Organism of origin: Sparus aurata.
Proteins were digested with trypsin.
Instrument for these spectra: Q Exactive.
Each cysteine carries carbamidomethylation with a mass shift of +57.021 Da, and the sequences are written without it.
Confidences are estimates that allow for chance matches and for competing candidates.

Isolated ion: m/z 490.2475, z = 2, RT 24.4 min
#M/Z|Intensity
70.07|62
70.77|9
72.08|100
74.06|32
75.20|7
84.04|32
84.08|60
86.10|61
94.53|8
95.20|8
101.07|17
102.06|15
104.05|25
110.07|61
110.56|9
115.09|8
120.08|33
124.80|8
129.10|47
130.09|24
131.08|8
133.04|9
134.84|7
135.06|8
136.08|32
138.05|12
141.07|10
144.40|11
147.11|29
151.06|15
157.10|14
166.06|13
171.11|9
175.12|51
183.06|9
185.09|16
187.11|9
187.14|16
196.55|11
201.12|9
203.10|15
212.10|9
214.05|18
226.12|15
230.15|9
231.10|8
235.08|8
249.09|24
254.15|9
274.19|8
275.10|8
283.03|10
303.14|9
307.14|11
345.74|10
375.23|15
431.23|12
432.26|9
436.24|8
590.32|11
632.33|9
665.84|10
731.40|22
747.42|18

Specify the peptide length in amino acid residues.
Residues: 8.

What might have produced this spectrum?
TM(+15.99)VQESLR
ID confidence: 90%

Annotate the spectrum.
- y1, 175.12
- y3, 375.23
- y5, 632.33
- y6, 731.40
- b2, 249.09
- b2-CH4SO, 185.09
- a1, 74.06
- immonium V, 72.08
- immonium E-H2O, 84.04
- immonium L/I, 86.10
- immonium Q, 101.07
- immonium E, 102.06
- immonium M, 104.05

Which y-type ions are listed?
y1, y3, y5 and y6.